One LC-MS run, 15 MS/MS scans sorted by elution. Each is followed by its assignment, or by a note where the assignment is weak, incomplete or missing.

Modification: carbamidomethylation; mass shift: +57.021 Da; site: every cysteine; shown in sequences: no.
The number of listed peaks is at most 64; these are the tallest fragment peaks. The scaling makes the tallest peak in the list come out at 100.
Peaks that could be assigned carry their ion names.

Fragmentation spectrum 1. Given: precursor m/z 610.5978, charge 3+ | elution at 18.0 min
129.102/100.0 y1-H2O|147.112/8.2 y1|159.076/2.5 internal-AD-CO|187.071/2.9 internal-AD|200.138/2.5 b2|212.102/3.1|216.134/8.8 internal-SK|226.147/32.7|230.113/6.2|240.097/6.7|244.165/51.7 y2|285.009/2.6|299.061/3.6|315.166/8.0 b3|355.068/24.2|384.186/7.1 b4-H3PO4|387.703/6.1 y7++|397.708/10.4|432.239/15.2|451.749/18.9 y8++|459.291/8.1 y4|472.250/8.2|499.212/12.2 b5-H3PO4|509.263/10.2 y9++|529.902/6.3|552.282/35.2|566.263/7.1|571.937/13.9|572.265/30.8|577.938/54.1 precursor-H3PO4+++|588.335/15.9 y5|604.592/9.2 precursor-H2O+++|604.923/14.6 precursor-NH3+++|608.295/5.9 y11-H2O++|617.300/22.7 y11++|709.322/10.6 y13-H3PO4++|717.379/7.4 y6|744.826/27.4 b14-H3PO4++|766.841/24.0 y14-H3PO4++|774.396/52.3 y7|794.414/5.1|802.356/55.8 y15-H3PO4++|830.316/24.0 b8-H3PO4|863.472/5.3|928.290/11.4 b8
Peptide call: KADS(ph)DSEDKGEESKPK
How sure: probable
Lower-ranked matches: KADSDS(ph)EDKGEESKPK (unlikely)
Positional isomers that this scan does not fully resolve.

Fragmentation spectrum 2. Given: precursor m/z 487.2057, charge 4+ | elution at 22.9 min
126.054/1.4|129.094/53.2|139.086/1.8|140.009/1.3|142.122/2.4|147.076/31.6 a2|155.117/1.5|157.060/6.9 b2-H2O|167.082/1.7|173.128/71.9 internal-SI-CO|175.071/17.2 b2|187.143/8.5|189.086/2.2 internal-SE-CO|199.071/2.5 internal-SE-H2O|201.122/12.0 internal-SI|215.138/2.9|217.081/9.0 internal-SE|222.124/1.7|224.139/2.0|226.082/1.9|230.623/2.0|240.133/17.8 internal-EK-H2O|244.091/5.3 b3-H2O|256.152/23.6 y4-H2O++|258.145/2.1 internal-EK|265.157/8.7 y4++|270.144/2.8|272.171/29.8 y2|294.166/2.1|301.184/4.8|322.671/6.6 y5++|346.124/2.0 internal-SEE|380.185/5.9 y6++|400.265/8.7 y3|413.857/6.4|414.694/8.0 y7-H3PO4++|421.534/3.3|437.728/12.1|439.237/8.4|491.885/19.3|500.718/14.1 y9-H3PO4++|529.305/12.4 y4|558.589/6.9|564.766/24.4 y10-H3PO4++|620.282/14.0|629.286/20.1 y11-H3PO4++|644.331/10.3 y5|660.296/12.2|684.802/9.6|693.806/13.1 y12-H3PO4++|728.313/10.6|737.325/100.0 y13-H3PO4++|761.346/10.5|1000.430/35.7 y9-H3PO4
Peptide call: SSSISEEKGDS(ph)DDEKPR
How sure: confident

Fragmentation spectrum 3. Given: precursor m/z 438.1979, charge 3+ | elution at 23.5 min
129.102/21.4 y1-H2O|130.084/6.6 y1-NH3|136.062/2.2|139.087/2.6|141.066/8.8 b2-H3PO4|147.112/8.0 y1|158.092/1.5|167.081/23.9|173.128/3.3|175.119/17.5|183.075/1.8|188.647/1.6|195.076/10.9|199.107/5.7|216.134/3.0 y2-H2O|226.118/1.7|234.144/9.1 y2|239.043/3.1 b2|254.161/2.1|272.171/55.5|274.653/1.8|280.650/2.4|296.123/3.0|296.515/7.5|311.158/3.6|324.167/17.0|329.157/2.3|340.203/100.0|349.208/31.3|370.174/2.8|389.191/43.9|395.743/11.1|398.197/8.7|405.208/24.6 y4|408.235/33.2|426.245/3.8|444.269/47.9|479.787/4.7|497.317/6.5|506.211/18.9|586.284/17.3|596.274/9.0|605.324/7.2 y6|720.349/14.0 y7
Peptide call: AS(ph)PEKDSLGNSK
How sure: probable

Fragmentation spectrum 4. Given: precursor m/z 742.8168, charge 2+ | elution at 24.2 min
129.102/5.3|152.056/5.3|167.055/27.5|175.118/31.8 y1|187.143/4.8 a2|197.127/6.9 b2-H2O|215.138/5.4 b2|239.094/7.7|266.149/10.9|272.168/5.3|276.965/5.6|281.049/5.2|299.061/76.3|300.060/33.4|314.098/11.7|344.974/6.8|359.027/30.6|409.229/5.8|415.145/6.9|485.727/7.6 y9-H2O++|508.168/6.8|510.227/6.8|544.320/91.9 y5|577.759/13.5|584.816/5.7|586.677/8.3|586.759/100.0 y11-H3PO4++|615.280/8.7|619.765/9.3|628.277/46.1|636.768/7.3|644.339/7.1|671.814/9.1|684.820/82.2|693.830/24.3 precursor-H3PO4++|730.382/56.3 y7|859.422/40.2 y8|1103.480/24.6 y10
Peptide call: LTS(ph)DEEGEPSGKR
How sure: confident

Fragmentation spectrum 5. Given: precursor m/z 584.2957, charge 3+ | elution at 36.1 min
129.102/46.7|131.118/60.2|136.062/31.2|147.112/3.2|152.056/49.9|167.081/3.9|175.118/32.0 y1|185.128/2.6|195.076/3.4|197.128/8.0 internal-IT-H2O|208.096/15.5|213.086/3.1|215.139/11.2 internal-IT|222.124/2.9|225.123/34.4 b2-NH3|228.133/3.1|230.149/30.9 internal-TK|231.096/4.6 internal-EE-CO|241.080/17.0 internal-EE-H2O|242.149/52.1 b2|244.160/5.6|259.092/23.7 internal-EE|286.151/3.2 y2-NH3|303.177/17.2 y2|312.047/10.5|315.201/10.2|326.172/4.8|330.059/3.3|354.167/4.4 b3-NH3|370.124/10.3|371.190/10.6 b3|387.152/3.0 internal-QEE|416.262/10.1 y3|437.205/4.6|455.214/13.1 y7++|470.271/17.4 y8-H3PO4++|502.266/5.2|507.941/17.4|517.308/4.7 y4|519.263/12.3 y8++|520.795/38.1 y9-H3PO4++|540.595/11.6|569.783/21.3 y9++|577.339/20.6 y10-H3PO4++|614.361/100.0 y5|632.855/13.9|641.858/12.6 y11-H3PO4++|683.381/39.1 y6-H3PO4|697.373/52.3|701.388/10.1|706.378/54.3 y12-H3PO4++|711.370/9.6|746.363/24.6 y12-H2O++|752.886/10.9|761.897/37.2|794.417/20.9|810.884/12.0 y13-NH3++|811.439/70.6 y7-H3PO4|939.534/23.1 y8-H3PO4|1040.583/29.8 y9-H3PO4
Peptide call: LQEEITKQS(ph)PTLQR
How sure: confident

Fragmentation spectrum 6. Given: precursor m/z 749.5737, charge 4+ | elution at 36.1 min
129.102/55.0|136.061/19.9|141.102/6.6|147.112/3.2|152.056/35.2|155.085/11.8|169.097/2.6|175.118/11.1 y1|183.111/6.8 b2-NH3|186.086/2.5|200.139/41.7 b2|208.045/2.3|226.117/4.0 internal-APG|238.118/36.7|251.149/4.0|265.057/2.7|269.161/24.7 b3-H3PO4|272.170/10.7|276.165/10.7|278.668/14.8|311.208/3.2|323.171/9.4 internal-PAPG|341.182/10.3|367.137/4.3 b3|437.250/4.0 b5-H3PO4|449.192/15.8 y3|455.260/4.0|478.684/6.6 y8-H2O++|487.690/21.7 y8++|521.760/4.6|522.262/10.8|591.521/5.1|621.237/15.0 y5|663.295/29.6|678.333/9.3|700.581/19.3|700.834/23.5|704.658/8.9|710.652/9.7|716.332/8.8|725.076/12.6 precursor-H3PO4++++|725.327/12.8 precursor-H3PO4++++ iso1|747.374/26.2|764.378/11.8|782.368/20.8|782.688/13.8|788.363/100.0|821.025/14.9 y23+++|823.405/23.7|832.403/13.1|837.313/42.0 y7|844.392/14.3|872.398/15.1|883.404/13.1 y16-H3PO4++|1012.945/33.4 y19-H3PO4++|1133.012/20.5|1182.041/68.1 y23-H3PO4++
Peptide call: AKS(ph)PAPGLASGDRPPSVS(ph)SVHSEGDCNR
How sure: unlikely
Lower-ranked matches: AKS(ph)PAPGLASGDRPPS(ph)VSSVHSEGDCNR (unlikely); AKS(ph)PAPGLASGDRPPSVSS(ph)VHSEGDCNR (unlikely)
Positional isomers that this scan does not fully resolve.

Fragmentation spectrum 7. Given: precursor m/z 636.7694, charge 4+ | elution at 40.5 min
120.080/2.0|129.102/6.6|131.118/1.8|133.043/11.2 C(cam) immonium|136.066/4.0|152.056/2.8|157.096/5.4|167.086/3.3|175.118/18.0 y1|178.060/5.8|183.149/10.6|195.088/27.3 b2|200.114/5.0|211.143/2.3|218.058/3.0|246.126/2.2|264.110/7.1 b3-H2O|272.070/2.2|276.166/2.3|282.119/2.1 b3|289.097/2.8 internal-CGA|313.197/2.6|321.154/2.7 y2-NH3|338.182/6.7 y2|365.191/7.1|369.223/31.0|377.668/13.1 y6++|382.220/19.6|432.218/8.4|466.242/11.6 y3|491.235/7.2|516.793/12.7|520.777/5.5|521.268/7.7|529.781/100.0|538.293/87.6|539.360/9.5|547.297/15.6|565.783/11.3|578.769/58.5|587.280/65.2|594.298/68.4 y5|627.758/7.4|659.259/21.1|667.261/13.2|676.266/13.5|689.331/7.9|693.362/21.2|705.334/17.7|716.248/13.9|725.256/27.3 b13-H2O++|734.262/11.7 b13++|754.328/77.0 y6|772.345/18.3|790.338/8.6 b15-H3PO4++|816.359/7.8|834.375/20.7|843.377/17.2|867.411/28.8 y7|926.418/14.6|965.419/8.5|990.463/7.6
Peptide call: GHSTGYESDNHTT(ph)PILCGAQYR
How sure: possible
Lower-ranked matches: GHSTGYES(ph)DNHTTPILCGAQYR (unlikely); GHSTGY(ph)ESDNHTTPILCGAQYR (unlikely); GHSTGYESDNHT(ph)TPILCGAQYR (unlikely)
Positional isomers that this scan does not fully resolve.

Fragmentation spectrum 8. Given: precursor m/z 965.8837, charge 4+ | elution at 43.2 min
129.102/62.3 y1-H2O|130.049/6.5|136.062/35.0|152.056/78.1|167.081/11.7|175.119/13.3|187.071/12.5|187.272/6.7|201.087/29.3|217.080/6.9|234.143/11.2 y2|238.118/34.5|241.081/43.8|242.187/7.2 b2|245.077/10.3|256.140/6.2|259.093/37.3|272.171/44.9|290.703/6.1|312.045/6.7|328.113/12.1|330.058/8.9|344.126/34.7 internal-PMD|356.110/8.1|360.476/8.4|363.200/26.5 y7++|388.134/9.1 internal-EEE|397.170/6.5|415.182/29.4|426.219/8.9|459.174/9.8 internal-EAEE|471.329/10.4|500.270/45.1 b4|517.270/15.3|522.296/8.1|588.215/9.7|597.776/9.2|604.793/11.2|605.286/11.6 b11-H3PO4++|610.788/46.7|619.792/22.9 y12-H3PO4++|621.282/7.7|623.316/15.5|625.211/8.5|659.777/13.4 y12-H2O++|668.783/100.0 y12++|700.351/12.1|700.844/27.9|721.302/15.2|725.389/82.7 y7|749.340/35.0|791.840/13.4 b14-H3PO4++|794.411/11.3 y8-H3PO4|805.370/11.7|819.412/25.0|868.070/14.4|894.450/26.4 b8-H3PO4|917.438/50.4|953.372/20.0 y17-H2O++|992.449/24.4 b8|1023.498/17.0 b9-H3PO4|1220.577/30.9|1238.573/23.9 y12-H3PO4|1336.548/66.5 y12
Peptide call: IKEEPVS(ph)EEGEEDEEQEAEEEPMDTS(ph)PSGLHSK
How sure: probable

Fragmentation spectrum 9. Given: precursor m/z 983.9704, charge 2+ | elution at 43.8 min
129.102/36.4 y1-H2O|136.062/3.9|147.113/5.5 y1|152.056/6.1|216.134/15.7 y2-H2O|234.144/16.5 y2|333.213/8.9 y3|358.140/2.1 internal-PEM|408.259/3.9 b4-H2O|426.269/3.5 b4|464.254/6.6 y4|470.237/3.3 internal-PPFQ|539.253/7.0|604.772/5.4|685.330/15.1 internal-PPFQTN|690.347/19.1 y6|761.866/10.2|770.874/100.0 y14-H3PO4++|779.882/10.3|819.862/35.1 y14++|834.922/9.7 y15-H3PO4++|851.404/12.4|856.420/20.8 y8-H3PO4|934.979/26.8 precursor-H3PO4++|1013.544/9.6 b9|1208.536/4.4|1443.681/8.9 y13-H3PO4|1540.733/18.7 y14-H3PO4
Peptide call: LSKPPFQTNPS(ph)PEMVSK
How sure: confident

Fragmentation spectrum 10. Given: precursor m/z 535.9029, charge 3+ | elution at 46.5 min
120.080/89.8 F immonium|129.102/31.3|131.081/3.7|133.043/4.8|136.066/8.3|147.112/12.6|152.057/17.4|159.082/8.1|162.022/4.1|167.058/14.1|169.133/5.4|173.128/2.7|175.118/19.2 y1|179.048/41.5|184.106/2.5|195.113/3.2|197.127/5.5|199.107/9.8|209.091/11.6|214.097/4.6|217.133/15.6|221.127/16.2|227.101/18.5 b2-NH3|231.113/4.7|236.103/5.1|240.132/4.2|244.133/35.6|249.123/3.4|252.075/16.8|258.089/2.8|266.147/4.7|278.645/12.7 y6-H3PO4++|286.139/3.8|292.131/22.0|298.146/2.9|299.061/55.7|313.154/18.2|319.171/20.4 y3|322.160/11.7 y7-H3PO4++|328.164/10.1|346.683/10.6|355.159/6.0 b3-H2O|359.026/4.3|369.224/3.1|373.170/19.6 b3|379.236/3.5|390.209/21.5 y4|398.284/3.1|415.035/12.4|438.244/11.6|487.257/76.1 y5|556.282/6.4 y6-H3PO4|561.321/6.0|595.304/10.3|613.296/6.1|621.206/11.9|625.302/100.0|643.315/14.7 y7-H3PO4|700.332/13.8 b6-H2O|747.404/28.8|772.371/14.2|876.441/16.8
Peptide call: DKEPFTFSS(ph)PASGR
How sure: confident

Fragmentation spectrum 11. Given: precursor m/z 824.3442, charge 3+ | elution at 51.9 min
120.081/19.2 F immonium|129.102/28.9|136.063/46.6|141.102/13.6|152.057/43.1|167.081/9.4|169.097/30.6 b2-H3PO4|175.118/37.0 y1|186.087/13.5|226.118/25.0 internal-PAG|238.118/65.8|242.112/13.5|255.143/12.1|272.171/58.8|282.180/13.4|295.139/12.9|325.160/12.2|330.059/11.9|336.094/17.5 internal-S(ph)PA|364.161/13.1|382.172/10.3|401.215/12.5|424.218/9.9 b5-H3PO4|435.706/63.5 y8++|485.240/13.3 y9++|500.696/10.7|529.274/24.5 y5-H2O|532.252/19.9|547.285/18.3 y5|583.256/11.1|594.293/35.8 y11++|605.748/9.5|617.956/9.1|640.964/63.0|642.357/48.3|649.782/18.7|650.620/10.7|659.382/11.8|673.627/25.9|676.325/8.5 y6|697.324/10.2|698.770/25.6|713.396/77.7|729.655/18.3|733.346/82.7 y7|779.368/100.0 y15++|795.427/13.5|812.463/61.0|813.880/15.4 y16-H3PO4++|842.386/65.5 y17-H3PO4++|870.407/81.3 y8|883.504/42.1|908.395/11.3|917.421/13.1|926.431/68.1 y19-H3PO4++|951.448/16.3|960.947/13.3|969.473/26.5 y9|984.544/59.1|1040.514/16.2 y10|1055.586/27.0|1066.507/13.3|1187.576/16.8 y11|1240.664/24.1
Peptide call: VS(ph)PASPAGS(ph)PSADFAVHGESLGDR
How sure: possible
Lower-ranked matches: VSPAS(ph)PAGS(ph)PSADFAVHGESLGDR (possible)
Positional isomers that this scan does not fully resolve.

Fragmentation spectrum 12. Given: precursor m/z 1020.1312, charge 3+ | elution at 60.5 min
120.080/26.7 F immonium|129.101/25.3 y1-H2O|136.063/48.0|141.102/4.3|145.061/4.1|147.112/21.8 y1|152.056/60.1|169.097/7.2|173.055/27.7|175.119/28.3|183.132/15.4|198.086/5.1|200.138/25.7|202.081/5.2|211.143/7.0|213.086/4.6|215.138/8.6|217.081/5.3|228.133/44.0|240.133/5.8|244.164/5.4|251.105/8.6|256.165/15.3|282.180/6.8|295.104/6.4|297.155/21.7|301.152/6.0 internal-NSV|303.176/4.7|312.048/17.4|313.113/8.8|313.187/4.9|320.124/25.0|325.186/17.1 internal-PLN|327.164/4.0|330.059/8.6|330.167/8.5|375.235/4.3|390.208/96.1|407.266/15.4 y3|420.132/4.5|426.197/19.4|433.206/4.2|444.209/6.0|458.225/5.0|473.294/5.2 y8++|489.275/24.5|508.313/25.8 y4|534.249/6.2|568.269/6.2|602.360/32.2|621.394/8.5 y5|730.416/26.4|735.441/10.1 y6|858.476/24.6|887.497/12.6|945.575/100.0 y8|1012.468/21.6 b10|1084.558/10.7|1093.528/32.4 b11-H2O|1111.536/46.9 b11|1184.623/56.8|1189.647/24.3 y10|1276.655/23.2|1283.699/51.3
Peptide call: ASSISLDHNSVSSSS(ph)ENSDEPLNLTFIK
How sure: unlikely
Lower-ranked matches: ASSISLDHNSVSSS(ph)SENSDEPLNLTFIK (unlikely); ASSISLDHNSVSS(ph)SSENSDEPLNLTFIK (unlikely); ASSISLDHNSVS(ph)SSSENSDEPLNLTFIK (unlikely)
Positional isomers that this scan does not fully resolve.

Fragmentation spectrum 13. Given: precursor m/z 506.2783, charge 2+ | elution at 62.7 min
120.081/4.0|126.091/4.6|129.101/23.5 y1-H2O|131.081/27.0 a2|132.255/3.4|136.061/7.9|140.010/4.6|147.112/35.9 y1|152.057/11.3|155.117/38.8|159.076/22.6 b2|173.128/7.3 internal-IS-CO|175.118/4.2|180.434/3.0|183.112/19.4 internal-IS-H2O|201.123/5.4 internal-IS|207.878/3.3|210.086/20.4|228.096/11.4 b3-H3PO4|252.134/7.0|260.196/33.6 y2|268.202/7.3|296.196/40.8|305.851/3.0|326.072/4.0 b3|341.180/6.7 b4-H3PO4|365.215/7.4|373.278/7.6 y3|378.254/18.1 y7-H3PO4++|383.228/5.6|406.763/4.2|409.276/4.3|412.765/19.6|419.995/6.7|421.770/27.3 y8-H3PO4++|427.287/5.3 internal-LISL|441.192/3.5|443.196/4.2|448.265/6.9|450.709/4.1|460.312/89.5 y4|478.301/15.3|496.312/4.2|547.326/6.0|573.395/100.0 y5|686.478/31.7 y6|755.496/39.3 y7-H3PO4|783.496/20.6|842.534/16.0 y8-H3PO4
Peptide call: ASS(ph)LISLLK
How sure: confident

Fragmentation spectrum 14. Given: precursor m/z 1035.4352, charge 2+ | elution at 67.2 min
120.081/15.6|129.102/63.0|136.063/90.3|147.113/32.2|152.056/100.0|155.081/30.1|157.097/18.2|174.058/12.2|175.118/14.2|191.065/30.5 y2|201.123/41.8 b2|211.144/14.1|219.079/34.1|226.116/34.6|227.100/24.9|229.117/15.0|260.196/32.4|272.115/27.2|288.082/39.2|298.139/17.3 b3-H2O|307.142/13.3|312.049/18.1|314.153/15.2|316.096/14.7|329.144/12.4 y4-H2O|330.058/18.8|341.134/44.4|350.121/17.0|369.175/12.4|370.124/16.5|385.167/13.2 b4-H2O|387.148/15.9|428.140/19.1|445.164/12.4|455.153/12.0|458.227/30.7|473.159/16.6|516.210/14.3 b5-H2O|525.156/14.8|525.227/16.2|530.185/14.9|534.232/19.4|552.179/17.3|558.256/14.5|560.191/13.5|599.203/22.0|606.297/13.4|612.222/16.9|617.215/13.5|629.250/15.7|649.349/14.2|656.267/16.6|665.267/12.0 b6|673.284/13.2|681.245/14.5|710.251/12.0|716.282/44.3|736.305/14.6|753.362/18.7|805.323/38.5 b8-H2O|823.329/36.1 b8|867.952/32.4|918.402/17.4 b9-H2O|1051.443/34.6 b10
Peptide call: LSDSMMSALDLSGNADDGVGD
How sure: probable

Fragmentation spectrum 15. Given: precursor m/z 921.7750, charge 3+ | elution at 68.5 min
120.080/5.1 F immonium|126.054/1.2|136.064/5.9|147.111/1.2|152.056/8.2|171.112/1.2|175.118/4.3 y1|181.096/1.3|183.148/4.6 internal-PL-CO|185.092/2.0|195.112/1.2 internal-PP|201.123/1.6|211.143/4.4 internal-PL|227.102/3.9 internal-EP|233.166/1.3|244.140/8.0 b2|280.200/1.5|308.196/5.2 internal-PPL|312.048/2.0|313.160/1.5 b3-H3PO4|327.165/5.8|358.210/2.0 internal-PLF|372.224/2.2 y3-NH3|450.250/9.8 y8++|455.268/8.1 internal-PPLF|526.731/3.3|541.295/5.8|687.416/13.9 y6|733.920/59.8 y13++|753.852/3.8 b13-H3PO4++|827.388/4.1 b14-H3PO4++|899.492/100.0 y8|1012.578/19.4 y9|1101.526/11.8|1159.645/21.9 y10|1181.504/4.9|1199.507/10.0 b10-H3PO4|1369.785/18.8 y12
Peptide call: RSS(ph)KSFS(ph)LDEPPLFIPDNIATIR
How sure: unlikely
Lower-ranked matches: RSS(ph)KS(ph)FSLDEPPLFIPDNIATIR (unlikely); RSSKS(ph)FS(ph)LDEPPLFIPDNIATIR (unlikely); RS(ph)SKSFS(ph)LDEPPLFIPDNIATIR (unlikely)
Positional isomers that this scan does not fully resolve.

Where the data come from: The specimen is from Homo sapiens. Experimental condition: material: cancer cell line. For digestion, trypsin was used. The peptides were measured on Q Exactive Plus.